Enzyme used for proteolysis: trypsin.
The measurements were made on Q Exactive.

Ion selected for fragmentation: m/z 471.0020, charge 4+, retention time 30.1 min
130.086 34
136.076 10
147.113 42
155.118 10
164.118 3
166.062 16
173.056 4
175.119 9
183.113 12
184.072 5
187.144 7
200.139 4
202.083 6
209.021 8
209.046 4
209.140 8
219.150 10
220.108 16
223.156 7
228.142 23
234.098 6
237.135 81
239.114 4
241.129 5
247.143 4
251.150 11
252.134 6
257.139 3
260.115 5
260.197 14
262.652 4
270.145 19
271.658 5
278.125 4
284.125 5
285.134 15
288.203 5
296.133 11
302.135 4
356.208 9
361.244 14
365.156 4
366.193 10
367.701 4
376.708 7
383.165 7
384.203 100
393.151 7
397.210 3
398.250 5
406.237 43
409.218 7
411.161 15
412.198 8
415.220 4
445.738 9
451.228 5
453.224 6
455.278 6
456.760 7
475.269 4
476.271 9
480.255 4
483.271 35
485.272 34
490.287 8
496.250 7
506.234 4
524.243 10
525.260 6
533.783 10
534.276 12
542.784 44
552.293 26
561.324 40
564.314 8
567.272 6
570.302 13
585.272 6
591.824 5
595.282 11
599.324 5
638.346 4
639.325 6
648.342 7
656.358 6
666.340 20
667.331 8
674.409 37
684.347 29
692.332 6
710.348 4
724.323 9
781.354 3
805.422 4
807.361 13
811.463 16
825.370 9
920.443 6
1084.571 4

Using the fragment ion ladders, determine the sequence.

The precursor has m/z 471.0020 and charge 4+, which gives a neutral mass of 1879.979 Da.

y ions, from the C-terminus, starting at water plus a proton (19.018):
y1 147.113: +128.095 = K
y2 260.197: +113.084 = L/I
y3 361.244: +101.047 = T
y4 490.287: +129.043 = E
y5 561.324: +71.037 = A
y6 674.409: +113.085 = L/I
y7 811.463: +137.054 = H
y(n) 1084.571: +273.108 = possibly C(+57.02) + L/I, or S + W
Difference between MH+ and the last y ion: 796.42 = a gap, left open

b ladder as read from the N-terminus, with a proton (1.007) as the base:
b2 237.135: +236.128 = possibly H + V
b3 384.203: +147.068 = F
b4 483.271: +99.068 = V
b5 570.302: +87.031 = S
b6 684.347: +114.045 = N

From b 684.347, y 1084.571 and the neutral mass: 113.08 = L/I

What the steps support is [gap 236.128]FVSNL[gap 273.108]HLAETLK; they leave the rest open. I and L are not distinguished.

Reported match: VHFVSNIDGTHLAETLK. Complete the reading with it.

The gap of 236.128 is VH, calculated 236.127.
The gap of 273.108 is DGT, calculated 273.096.
Peptide mass: 1879.979 Da (calculated).

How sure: near certain, 99%
Identified fragments:
  130.086 y1-17
  147.113 y1
  173.056 int. DG
  184.072 int. SN-18
  202.083 int. SN
  209.140 a2
  219.150 int. FV-28
  223.156 int. HL-28
  237.135 b2
  239.114 int. TH
  247.143 int. FV
  251.150 int. HL
  257.139 int. HF-28
  260.197 y2
  278.125 int. GTH-18
  284.125 int. AET-18
  285.134 int. HF
  296.133 int. GTH
  302.135 int. AET
  356.208 a3
  361.244 y3
  366.193 b3-18
  384.203 b3
  406.237 y7^2
  409.218 int. GTHL
  411.161 int. DGTH
  415.220 int. LAET
  451.228 int. HLAE
  455.278 a4
  456.760 y8^2
  476.271 y9-18^2
  483.271 b4
  485.272 y9^2
  490.287 y4
  533.783 y10-18^2
  534.276 y10-17^2
  542.784 y10^2
  552.293 b5-18
  561.324 y5
  570.302 b5
  599.324 y11^2
  666.340 b6-18
  674.409 y6
  684.347 b6
  811.463 y7
  1084.571 y10